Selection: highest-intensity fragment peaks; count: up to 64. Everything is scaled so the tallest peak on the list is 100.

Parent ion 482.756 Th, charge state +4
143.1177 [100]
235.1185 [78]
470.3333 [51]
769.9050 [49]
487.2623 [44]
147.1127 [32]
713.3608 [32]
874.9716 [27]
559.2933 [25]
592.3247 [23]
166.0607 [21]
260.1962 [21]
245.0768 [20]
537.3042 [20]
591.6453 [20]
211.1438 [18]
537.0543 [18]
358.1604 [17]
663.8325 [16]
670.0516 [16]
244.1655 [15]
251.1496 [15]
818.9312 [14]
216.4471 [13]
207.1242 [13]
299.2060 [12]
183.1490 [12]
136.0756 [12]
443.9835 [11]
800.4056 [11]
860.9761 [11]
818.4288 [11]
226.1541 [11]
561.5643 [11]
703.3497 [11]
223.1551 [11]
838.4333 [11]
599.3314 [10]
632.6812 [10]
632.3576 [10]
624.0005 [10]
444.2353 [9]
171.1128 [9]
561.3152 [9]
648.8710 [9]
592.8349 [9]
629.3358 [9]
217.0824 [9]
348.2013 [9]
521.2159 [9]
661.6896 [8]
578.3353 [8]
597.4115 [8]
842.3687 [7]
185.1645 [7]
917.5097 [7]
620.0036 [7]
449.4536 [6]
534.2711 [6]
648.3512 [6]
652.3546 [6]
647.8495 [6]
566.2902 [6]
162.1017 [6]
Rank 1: DEIYIPLQDEDPKKPK (very high)
Formula: C87H138N20O29
Calculated mass: 1926.9939 Da
Explained intensity: 20%
Backbone bonds with an ion: 8 of 15
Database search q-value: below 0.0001
Organism: Mus musculus
Annotation: {"136.08": "imm(Y)", "147.11": "y1", "217.08": "a2", "226.15": "y2-H2O", "244.17": "y2", "245.08": "b2", "299.21": "y5^2", "348.20": "y6-NH3^2", "358.16": "b3", "521.22": "b4", "534.27": "y9-NH3^2", "597.41": "y5", "599.33": "y10^2", "647.85": "y11^2", "648.35": "y11^2 iso1", "713.36": "b6-H2O"}

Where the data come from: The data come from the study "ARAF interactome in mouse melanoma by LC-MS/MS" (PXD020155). Taxon: Mus musculus. The study asks which proteins bind ARAF in NRAS-mutated mouse melanoma cells. Endogenous ARAF was immunoprecipitated from ARAF-only cells (BRAF and CRAF double knockout, 5 replicates) and from control cells with shRNA knockdown of ARAF (4 replicates). The immune complexes were compared by label-free quantitative LC-MS/MS. Sample conditions: strain: NRAS-mutated mouse melanoma cells; material: cultured melanoma cells; medium: HAM F-12 with 10% fetal bovine serum; extract: anti-ARAF immunoprecipitation, on-bead tryptic digest. Enzyme: trypsin. Acquisition details: instrument Q Exactive HF-X, fragmentation HCD.